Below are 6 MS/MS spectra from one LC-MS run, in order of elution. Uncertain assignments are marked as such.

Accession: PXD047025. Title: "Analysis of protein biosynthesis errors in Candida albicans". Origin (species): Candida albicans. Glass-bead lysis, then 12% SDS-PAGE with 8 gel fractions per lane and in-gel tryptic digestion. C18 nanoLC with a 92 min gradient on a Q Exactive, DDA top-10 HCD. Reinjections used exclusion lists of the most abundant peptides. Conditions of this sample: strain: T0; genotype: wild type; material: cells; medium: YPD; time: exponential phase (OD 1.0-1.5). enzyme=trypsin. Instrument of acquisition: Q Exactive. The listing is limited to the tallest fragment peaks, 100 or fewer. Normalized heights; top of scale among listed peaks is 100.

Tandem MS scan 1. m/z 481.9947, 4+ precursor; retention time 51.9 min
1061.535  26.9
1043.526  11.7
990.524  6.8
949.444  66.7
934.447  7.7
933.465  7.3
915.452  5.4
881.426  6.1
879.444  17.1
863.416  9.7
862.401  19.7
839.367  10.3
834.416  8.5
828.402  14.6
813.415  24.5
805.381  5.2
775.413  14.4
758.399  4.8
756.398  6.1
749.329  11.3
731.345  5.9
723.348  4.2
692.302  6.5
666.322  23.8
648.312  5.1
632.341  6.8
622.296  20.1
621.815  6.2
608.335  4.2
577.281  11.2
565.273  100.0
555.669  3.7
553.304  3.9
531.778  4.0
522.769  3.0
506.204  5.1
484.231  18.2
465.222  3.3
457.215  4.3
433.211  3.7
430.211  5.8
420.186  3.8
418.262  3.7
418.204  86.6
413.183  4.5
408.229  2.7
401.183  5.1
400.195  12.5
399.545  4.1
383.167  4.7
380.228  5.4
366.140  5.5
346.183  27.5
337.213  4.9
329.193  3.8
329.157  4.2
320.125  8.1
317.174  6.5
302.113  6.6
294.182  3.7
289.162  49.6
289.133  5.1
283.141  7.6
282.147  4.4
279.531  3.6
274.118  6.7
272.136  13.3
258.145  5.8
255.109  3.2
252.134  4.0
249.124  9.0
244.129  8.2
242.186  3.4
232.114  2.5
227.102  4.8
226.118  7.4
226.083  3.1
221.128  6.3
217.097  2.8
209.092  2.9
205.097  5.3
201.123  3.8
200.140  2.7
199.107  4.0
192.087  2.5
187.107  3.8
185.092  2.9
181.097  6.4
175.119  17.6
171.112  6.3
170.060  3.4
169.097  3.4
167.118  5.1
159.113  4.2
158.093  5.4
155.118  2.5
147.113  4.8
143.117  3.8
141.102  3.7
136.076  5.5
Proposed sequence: KDWFD(cam)IKAPTTFENR [55%]; or KDWFDIK(cam)APTTFENR [15%]
The site of the modification is ambiguous.
Precursor neutral mass: 1923.950 Da
Fragment assignments, assuming the first: 141.102 = AP-CO internal | 158.093 = y1-NH3 | 169.097 = AP internal | 171.112 = PT-CO internal | 175.119 = y1 | 181.097 = PT-H2O internal | 199.107 = PT internal | 200.140 = KA internal | 221.128 = TF-CO internal | 226.118 = b2-H2O | 227.102 = b2-NH3 | 242.186 = IK internal | 244.129 = b2 | 249.124 = TF internal | 272.136 = y2-NH3 | 274.118 = DW-CO internal | 283.141 = y4++ | 289.162 = y2 | 302.113 = DW internal | 320.125 = FD(cam) internal | 400.195 = y3-H2O | 401.183 = y3-NH3 | 413.183 = b3-NH3 | 418.204 = y3 | 430.211 = b3 | 433.211 = FD(cam)I internal | 506.204 = WFD(cam) internal | 522.769 = b8-NH3++ | 565.273 = y4 | 577.281 = b4 | 621.815 = b10-NH3++ | 648.312 = y5-H2O | 666.322 = y5 | 749.329 = b5 | 834.416 = a6 | 862.401 = b6 | 990.524 = b7 | 1043.526 = b8-H2O | 1061.535 = b8

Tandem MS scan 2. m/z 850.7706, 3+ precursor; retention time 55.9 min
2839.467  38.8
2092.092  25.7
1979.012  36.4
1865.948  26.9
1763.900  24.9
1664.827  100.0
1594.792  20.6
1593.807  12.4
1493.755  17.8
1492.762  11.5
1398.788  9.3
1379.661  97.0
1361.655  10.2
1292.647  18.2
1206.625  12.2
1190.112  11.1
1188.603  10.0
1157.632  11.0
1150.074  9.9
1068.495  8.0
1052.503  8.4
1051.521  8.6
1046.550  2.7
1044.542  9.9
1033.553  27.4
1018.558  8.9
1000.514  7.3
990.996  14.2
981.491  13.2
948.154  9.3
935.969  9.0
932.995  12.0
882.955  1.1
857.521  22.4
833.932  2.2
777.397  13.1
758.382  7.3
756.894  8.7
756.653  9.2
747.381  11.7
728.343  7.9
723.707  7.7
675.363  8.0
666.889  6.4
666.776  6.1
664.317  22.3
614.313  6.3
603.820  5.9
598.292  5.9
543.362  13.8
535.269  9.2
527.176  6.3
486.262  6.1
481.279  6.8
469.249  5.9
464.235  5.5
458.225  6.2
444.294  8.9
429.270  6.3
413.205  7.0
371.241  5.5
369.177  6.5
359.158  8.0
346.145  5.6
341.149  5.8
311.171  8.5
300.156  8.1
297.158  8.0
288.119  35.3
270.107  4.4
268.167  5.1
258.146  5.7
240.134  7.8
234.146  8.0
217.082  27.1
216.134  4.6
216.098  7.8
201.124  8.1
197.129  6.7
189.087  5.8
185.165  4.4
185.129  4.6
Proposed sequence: AVSEALNTVATLSSGN(deam)GAKIEATESK with an M+1 precursor [90%]
Precursor neutral mass: 2549.290 Da (M+1 peak)
Fragment assignments: 185.129 = AL internal | 189.087 = SE-CO internal | 201.124 = TV internal | 216.098 = NT internal | 216.134 = y2-H2O | 217.082 = SE internal | 234.146 = y2 | 240.134 = b3-H2O | 258.146 = b3 | 270.107 = SEA-H2O internal | 288.119 = SEA internal | 369.177 = b4-H2O | 458.225 = b5 | 464.235 = y4 | 535.269 = y5 | 664.317 = y6 | 777.397 = y7 | 932.995 = y19++ | 981.491 = y20-NH3++ | 1033.553 = y10 | 1046.550 = y21++ | 1150.074 = b24-NH3++ | 1190.112 = y24++ | 1292.647 = y13 | 1361.655 = y14-H2O | 1379.661 = y14 | 1492.762 = y15 | 1493.755 = y15 iso1 | 1593.807 = y16 | 1664.827 = y17 | 1763.900 = y18 | 1979.012 = y20 | 2092.092 = y21

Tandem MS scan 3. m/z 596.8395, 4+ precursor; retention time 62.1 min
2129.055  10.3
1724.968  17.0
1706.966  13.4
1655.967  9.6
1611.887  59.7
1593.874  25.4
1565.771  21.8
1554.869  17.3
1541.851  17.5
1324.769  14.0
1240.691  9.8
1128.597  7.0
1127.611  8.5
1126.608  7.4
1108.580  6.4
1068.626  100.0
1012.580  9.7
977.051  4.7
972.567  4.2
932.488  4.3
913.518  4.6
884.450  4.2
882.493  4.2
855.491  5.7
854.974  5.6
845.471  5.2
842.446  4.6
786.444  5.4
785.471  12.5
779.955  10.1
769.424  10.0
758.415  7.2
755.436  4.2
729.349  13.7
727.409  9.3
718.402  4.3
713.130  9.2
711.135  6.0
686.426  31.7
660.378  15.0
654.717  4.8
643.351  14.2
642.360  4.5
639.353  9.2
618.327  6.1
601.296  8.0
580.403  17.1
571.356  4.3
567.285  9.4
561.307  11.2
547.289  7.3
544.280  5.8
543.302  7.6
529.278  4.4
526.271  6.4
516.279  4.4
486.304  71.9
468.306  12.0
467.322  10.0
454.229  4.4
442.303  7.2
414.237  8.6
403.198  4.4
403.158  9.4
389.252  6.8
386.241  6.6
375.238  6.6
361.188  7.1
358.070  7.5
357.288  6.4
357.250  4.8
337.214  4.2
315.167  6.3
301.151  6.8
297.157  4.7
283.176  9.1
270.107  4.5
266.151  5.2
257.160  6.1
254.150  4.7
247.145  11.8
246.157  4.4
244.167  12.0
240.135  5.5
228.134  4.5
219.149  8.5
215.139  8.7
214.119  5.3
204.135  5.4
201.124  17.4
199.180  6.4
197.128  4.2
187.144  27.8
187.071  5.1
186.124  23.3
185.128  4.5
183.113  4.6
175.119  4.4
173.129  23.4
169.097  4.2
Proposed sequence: LSNVFVIGTEAGKPWVSLPK(cam)GK [75%]
Precursor neutral mass: 2383.329 Da
Fragment assignments: 173.129 = a2 | 183.113 = b2-H2O | 186.124 = y2-H2O | 201.124 = b2 | 204.135 = y2 | 214.119 = NV internal | 219.149 = VF-CO internal | 247.145 = VF internal | 257.160 = AGK internal | 283.176 = PK(cam) internal | 297.157 = b3-H2O | 301.151 = SNV internal | 315.167 = b3 | 361.188 = NVF internal | 386.241 = a4 | 389.252 = y3 | 414.237 = b4 | 486.304 = y4 | 543.302 = b5-H2O | 544.280 = b5-NH3 | 561.307 = b5 | 642.360 = b6-H2O | 643.351 = b6-NH3 | 660.378 = b6 | 686.426 = y6 | 718.402 = y13-H2O++ | 727.409 = y13++ | 755.436 = b7-H2O | 769.424 = y14-NH3++ | 913.518 = b9-H2O | 977.051 = y18-H2O++ | 1068.626 = y9 | 1127.611 = y21-NH3++ | 1324.769 = y12 | 1554.869 = y14 | 1593.874 = y15-H2O | 1611.887 = y15 | 1706.966 = y16-H2O | 1724.968 = y16

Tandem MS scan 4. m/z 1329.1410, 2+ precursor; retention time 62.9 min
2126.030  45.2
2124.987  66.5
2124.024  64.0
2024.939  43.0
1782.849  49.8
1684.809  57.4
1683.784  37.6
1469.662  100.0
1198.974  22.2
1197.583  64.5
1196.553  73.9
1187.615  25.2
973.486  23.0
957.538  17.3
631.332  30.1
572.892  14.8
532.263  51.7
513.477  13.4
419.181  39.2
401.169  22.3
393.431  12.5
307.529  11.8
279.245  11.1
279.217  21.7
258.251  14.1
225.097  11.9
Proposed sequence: GHSHIVQDVTISADGAYALSASWDR with an M+1 precursor [90%]
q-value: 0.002
Precursor neutral mass: 2656.267 Da (M+1 peak)
Fragment assignments: 225.097 = HS internal | 401.169 = b4-H2O | 419.181 = b4 | 532.263 = b5 | 631.332 = b6 | 973.486 = b9 | 1187.615 = b11 | 1196.553 = y11 | 1469.662 = y14 | 1683.784 = y16 | 1782.849 = y17 | 2124.987 = y20

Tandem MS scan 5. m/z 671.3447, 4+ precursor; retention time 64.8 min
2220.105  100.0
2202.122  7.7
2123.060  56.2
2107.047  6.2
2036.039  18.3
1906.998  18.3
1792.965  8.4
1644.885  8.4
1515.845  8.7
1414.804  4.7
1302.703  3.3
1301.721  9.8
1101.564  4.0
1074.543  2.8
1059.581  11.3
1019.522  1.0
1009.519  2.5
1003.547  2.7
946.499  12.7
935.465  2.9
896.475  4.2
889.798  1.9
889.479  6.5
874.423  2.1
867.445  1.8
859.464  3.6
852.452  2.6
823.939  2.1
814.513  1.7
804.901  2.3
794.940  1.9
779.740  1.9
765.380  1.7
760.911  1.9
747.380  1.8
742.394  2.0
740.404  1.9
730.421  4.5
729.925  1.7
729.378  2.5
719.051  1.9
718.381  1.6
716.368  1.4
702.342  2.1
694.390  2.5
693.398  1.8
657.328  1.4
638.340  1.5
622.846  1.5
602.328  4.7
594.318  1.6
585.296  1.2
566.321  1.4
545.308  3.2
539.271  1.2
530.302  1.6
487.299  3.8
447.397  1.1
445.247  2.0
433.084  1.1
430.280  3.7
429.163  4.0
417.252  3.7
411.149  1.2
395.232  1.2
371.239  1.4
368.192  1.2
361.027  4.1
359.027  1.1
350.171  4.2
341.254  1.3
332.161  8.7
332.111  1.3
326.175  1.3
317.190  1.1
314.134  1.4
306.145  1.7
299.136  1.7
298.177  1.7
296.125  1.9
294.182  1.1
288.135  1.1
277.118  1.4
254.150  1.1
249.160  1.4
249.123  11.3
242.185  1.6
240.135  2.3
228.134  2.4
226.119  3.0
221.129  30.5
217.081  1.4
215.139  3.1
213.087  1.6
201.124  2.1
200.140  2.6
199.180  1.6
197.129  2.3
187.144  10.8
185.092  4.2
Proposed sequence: TFTLPSEDFETLNKLSEKD(cam)GVVR [50%]
Precursor neutral mass: 2681.350 Da
Fragment assignments: 185.092 = PS internal | 187.144 = TL-CO internal | 197.129 = TL-H2O internal | 200.140 = LN-CO internal | 201.124 = LS internal | 215.139 = TL internal | 217.081 = SE internal | 221.129 = a2 | 228.134 = LN internal | 242.185 = KL internal | 249.123 = b2 | 277.118 = FE internal | 296.125 = PSE-H2O internal | 298.177 = LPS internal | 314.134 = PSE internal | 332.111 = SED internal | 332.161 = b3-H2O | 350.171 = b3 | 429.163 = PSED internal | 430.280 = y4 | 445.247 = b4-H2O | 530.302 = y9++ | 585.296 = y5-NH3 | 602.328 = y5 | 730.421 = y6 | 859.464 = y7 | 896.475 = y15++ | 946.499 = y8 | 1009.519 = y17-H2O++ | 1059.581 = y9 | 1101.564 = y19-H2O++ | 1301.721 = y11 | 1414.804 = y12 | 1515.845 = y13 | 1644.885 = y14 | 1906.998 = y16 | 2036.039 = y17 | 2123.060 = y18 | 2202.122 = y19-H2O | 2220.105 = y19

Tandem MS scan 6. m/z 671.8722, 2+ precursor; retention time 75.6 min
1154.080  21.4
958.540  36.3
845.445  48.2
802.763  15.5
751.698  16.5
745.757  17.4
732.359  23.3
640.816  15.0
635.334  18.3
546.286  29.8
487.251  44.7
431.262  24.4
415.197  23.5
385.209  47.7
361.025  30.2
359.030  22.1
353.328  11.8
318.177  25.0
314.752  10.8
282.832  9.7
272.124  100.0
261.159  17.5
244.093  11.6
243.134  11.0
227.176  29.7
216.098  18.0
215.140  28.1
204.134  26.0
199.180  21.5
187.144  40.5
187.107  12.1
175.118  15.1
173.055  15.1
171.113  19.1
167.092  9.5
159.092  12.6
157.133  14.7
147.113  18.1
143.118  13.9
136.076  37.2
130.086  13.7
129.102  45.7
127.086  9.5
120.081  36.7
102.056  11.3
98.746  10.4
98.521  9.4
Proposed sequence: DGVIILWDLNK(cam) [15%]; or DGVIILWD(cam)LNK [15%]
The site of the modification is ambiguous.
Precursor neutral mass: 1341.730 Da
Fragment assignments, assuming the first: 159.092 = Imm-W | 173.055 = b2 | 187.107 = y1-NH3 | 204.134 = y1 | 272.124 = b3 | 318.177 = y2 | 385.209 = b4 | 415.197 = LWD internal | 431.262 = y3 | 546.286 = y4 | 732.359 = y5 | 845.445 = y6 | 958.540 = y7